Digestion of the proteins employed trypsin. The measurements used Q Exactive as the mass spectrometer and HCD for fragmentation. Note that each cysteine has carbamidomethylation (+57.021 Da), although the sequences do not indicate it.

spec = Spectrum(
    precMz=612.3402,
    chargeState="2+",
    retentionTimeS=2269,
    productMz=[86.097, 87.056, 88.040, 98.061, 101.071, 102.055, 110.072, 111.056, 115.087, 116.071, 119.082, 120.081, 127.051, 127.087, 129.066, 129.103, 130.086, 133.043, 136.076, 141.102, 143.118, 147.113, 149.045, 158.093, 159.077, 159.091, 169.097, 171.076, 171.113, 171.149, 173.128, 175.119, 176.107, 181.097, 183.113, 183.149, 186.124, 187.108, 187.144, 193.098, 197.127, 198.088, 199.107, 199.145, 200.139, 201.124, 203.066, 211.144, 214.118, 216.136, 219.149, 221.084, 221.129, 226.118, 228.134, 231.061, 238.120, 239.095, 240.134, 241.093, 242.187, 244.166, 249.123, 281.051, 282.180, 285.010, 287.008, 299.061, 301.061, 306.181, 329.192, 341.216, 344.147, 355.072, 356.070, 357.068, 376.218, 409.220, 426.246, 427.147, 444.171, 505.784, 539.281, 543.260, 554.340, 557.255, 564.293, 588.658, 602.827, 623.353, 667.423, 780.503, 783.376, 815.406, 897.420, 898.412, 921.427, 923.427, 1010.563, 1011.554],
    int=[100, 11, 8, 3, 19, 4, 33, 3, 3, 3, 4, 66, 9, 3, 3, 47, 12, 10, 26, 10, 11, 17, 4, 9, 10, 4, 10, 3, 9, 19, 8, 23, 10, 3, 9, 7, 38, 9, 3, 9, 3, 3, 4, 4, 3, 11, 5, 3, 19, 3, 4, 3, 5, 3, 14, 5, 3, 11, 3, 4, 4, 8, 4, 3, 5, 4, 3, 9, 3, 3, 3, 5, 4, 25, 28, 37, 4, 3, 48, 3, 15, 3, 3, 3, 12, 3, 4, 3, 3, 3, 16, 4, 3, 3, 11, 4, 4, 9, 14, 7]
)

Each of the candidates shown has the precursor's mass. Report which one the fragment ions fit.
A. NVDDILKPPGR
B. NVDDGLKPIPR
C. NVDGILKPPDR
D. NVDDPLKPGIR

(A)
Count of matched b and y ions: 11 for A, 6 for B, 4 for C and 6 for D.

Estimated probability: 99%
Marked peaks: Imm-L/I at 86.097, a1 at 87.056, Imm-D at 88.040, y1-NH3 at 158.093, y1 at 175.119, a2 at 186.124, b2 at 214.118, y3 at 329.192, DDI internal at 344.147, y4-NH3 at 409.220, y4 at 426.246, b4-NH3 at 427.147, b4 at 444.171, y9++ at 505.784, y5 at 554.340, b5 at 557.255, y6 at 667.423, y7 at 780.503, y9 at 1010.563